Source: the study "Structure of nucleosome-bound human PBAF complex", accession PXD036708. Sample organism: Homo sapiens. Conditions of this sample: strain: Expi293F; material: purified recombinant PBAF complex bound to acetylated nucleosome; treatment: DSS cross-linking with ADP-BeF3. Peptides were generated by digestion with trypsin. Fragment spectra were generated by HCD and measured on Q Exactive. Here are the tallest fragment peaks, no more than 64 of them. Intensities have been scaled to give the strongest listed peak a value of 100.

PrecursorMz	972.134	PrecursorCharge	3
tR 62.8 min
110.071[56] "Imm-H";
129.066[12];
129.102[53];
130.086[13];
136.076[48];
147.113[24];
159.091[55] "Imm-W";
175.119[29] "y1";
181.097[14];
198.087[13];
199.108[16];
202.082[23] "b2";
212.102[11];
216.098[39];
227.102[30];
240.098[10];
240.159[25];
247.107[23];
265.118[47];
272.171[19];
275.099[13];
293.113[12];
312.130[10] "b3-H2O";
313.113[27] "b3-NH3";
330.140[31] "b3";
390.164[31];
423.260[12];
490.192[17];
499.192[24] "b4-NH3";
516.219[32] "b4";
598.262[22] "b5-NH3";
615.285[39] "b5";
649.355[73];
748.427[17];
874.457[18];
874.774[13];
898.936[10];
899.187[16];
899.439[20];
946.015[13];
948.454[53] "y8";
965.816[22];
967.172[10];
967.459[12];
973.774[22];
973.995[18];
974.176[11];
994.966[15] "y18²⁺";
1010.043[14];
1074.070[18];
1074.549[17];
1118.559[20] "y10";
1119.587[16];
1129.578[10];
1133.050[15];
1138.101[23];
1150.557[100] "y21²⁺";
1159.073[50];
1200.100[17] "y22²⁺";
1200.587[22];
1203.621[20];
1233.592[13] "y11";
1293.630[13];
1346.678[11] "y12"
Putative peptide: NSQWVPTLPN(-17.03)SSHHLDAVPC(+57.02)STTINR, less likely